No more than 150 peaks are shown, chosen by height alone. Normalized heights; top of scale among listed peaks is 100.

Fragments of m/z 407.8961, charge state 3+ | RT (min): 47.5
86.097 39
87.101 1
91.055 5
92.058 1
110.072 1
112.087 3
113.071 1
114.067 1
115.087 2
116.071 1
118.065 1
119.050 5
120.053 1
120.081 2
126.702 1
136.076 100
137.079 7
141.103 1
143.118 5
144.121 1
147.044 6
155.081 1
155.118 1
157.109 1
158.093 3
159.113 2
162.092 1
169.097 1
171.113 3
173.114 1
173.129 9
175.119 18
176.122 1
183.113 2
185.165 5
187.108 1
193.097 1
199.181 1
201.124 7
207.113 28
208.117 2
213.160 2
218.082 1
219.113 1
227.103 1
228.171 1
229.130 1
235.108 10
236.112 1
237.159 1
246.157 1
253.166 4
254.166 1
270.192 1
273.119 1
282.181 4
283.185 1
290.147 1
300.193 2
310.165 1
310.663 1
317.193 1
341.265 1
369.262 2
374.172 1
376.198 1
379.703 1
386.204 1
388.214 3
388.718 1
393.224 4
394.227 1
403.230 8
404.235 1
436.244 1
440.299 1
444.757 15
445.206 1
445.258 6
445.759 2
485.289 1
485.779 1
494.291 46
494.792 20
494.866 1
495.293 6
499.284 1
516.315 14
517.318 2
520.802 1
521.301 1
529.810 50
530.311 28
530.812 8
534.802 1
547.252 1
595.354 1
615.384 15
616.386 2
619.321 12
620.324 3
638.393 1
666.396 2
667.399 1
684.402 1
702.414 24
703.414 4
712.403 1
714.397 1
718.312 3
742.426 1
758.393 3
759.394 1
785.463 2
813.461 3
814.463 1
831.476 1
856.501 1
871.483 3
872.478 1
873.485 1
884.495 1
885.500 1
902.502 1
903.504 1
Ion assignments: [(86.097, "immonium L/I"), (87.101, "immonium L/I+i"), (112.087, "immonium R-NH3"), (120.081, "immonium F"), (136.076, "immonium Y"), (137.079, "immonium Y+i"), (143.118, "internal-AV-CO"), (144.121, "internal-AV-CO+i"), (157.109, "y1-H2O"), (158.093, "y1-NH3"), (171.113, "internal-AV"), (175.119, "y1"), (176.122, "y1+i"), (185.165, "internal-VL-CO"), (207.113, "a2"), (208.117, "a2+i"), (213.160, "internal-VL"), (219.113, "internal-FA"), (227.103, "internal-PE"), (229.130, "y2-NH3"), (235.108, "b2"), (236.112, "b2+i"), (246.157, "y2"), (270.192, "internal-LR"), (310.165, "y5²⁺"), (310.663, "y5²⁺+i"), (369.262, "internal-VLR"), (374.172, "internal-PEF"), (376.198, "y3-NH3"), (379.703, "y6-NH3²⁺"), (388.214, "y6²⁺"), (388.718, "y6²⁺+i"), (393.224, "y3"), (394.227, "y3+i"), (436.244, "y7-NH3²⁺"), (440.299, "internal-AVLR"), (444.757, "y7²⁺"), (445.206, "internal-PEFA"), (445.258, "y7²⁺+i"), (445.759, "y7²⁺+2i"), (485.289, "y8-H2O²⁺"), (485.779, "y8-NH3²⁺"), (494.291, "y8²⁺"), (494.792, "y8²⁺+i"), (495.293, "y8²⁺+2i"), (520.802, "y9-H2O²⁺"), (521.301, "y9-NH3²⁺"), (529.810, "y9²⁺"), (530.311, "y9²⁺+i"), (530.812, "y9²⁺+2i"), (619.321, "y5"), (620.324, "y5+i"), (758.393, "y6-NH3"), (759.394, "y6-NH3+i"), (871.483, "y7-NH3")]
Possible identities:
#1 YAVLRPEFAR (99%)
Elemental formula: C57H88N16O14 | Share of listed intensity explained: 74% | Backbone bonds with an ion: 8 of 9 | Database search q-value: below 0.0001 | Residues the ladder does not order: P6-E7
Likely interfering peptide: ISVLIDR (2+, m/z 408.25): b2 201.124, y2 290.147, b3 300.193, y3 403.230, y4 516.315, y5 615.384, y6 702.414

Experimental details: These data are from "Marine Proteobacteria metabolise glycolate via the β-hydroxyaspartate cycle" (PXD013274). Biological source: Paracoccus denitrificans PD1222. The digesting enzyme was trypsin. Instrument used: Q Exactive.